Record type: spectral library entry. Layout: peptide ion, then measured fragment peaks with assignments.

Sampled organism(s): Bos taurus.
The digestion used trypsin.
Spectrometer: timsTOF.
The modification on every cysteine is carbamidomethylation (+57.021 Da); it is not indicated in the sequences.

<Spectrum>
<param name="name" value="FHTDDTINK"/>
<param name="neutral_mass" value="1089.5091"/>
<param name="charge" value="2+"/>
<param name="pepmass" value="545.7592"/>
<mz_values>806.387 812.361 571.216 536.752 433.152 717.272 285.132 927.416 699.270 598.230 789.353 386.189 782.303 525.207 599.225 784.348 212.119 262.163 261.156 450.743 472.225 285.114 340.186 673.255 440.721 541.326 762.332 864.318 501.202 598.215 621.271 794.335 268.113 285.140 791.355 258.141 409.739 286.130 476.294 463.231 416.153 371.043 445.189 591.206 399.115 469.165 673.292 787.331 439.232 671.268 800.317 874.412 474.261 861.324 451.150 616.232 640.265 705.330 634.314 754.341 890.464 681.253 482.739 411.556</mz_values>
<intensity_values>100 36 33 27 24 23 20 19 18 18 17 17 17 17 16 16 16 16 15 15 14 14 14 14 14 14 13 13 13 13 13 12 11 11 11 11 11 11 11 11 11 10 10 10 10 10 10 9 9 9 9 9 9 9 9 9 9 9 8 8 8 8 8 8</intensity_values>
<annotation>"y7" "b7-H2O" "" "p-H2O 2+" "int. TDDT" "b6" "b2" "" "b6-H2O" "b5-H2O" "y7-NH3" "b3" "" "" "" "" "" "" "y2" "" "y8 2+" "" "" "" "" "" "" "" "b4" "" "" "" "" "" "" "" "" "" "" "y8-H2O 2+" "" "" "int. DDTI" "" "" "int. HTDD" "" "" "" "" "" "" "" "" "" "b5" "" "y6" "" "" "" "" "" ""</annotation>
</Spectrum>
Confidence: confident, 99%

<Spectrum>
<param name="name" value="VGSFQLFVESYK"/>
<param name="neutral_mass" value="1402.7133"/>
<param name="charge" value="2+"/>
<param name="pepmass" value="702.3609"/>
<mz_values>772.381 885.470 1402.740 625.307 516.264 244.129 635.297 590.279 363.204 719.351 643.822 572.313 502.228 642.842 625.325 232.067 886.494 918.466 944.514 693.845 512.139 548.279 693.874 465.194 996.517 1013.525 357.235 902.869 795.442 408.217 684.840 469.206 496.268 475.236 427.230 526.244 546.281 763.395 328.150 767.405 1142.615 379.194 506.246 1160.599 716.383 511.254 943.491 520.657 693.357 836.407 880.380 262.160 653.349 797.370 372.193 608.270 418.196 826.459 468.199 612.335 688.321 718.339 878.475 916.448</mz_values>
<intensity_values>100 83 65 58 49 45 29 28 28 26 25 25 25 24 24 22 22 22 22 22 22 22 22 21 21 20 20 18 18 18 18 18 18 18 17 17 17 17 16 16 16 15 15 15 15 15 15 15 15 14 14 14 14 14 14 14 14 14 14 14 14 13 13 13</intensity_values>
<annotation>"y6" "y7" "" "" "" "b3" "" "" "" "" "y11-H2O 2+" "" "b5-NH3" "" "y5" "" "" "" "" "p-NH3 2+" "" "" "" "" "y8-NH3" "y8" "" "" "" "" "" "" "" "" "" "y4" "" "" "" "" "" "y3-H2O" "" "y9" "" "" "" "" "p-H2O 2+" "" "" "" "" "" "" "" "" "" "" "" "" "" "b8" ""</annotation>
</Spectrum>
Confidence: confident, 99%

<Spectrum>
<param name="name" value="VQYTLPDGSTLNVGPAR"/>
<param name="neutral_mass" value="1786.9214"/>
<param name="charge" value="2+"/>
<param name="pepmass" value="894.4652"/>
<mz_values>1183.599 1710.900 587.317 605.323 492.243 474.230 577.323 506.258 400.231 391.197 613.331 558.303 874.398 228.134 649.345 1131.562 1296.681 844.933 471.220 914.503 341.207 461.227 896.943 1398.743 1297.702 896.416 467.293 588.333 612.304 964.512 411.253 808.419 851.911 1002.509 247.106 828.695 346.182 488.252 605.345 340.128 424.251 479.270 781.402 910.378 713.347 657.381 431.225 846.438 972.524 850.885 1272.608 816.431 329.181 703.375 393.173 447.213 771.910 185.166 449.271 639.355 648.849 827.479 884.938 685.370</mz_values>
<intensity_values>100 29 27 23 18 17 12 11 10 10 9 9 9 8 8 7 6 5 5 5 5 5 5 5 4 4 4 4 4 4 4 4 4 4 4 4 4 4 4 3 3 3 3 3 3 3 3 3 3 3 3 3 3 3 3 3 3 3 3 3 3 3 3 3</intensity_values>
<annotation>"y12" "" "b5-H2O" "b5" "b4" "b4-H2O" "" "int. QYTL" "y4" "b3" "y6" "" "" "b2" "" "" "y13" "y16 2+" "" "y9" "" "" "" "" "" "" "" "" "" "" "" "" "" "" "" "" "" "" "" "" "" "" "" "" "" "" "" "" "" "" "b12-NH3" "" "int. TLN" "" "int. QYT" "" "y15-H2O 2+" "" "" "" "y13 2+" "y8" "" ""</annotation>
</Spectrum>
Confidence: confident, 99%

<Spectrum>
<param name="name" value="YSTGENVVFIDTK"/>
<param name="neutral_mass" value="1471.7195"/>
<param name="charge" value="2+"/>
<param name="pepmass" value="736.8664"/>
<mz_values>935.506 623.331 722.403 1471.698 1222.622 821.468 562.638 371.192 334.138 603.812 205.100 476.269 516.291 727.340 363.195 594.303 1122.572 705.342 599.817 827.317 223.106 596.652 729.362 362.131 473.235 830.504 311.035 438.160 459.221 777.426 375.144 656.230 1219.596 832.366 384.149 461.256 696.843 718.856 753.323 517.266 730.419 246.108 354.175 719.724 751.316 1274.615 299.172 499.169 515.792 537.256 609.762 635.287 728.857 1018.521 533.227 725.381 460.252 259.072 483.097 729.735 583.272 732.304 606.687 688.354</mz_values>
<intensity_values>100 85 78 50 35 32 26 26 26 26 25 25 21 21 21 20 20 19 19 18 17 17 17 17 17 16 16 16 16 16 16 15 15 15 15 15 15 15 15 15 15 15 15 15 15 14 14 14 14 14 14 14 14 14 13 13 13 13 13 13 13 13 13 13</intensity_values>
<annotation>"y8" "y5" "y6" "" "y11" "y7" "" "" "b3-H2O" "" "" "y4" "" "" "" "" "" "" "" "" "a2" "" "" "" "" "" "" "" "" "" "int. STGE" "" "" "b8-H2O" "" "" "" "" "" "" "" "int. STG" "" "" "b7" "" "" "" "" "" "" "" "" "" "" "" "int. NVVF" "" "" "" "" "" "" ""</annotation>
</Spectrum>
Confidence: confident, 99%